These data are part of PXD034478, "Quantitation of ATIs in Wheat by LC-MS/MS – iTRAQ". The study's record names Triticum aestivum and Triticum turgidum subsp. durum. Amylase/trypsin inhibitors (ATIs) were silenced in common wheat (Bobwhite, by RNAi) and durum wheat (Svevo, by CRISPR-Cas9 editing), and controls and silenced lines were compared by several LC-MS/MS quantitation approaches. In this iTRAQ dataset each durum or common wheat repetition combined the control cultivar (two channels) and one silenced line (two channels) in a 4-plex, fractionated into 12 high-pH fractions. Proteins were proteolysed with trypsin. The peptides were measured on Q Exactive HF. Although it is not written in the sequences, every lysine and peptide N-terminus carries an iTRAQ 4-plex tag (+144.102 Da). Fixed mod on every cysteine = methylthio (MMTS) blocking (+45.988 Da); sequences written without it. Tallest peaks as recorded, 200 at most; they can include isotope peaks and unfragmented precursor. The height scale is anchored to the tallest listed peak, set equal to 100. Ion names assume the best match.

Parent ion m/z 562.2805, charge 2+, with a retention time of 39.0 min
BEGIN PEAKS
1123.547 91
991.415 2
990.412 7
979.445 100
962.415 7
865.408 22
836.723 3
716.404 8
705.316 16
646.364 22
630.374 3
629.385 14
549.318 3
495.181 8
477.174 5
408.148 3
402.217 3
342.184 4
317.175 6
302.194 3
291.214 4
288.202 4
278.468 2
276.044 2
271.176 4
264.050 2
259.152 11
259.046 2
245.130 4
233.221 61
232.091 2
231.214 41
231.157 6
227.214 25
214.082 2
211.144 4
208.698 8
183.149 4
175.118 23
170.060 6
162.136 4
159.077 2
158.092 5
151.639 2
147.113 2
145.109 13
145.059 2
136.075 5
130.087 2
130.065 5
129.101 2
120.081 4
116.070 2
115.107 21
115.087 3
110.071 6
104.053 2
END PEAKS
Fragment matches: y1 +R at 175.12, y2 +L at 288.20, y5 +PLM at 629.39, y6 +S at 716.40, y7 +C at 865.41, b1 +N at 259.15, b2 +C at 408.15, b3 +S at 495.18, b5 +PL at 705.32, y1-NH3 at 158.09, y2-NH3 at 271.18, y3-NH3 at 402.22, b3-H2O at 477.17, a1 at 231.16, prec at 1123.55, internal PLM at 342.18, imm(M) at 104.05, whole tag at 145.11, reporter at 115.11
First choice: NCSPLMLR
How sure: 0.99
Mods: only the fixed ones
Theoretical neutral mass: 1122.5470 Da
Precursor error: -0.5 ppm
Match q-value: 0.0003
Neutral mass: 1122.546 Da
Order taken from the database: P4-L5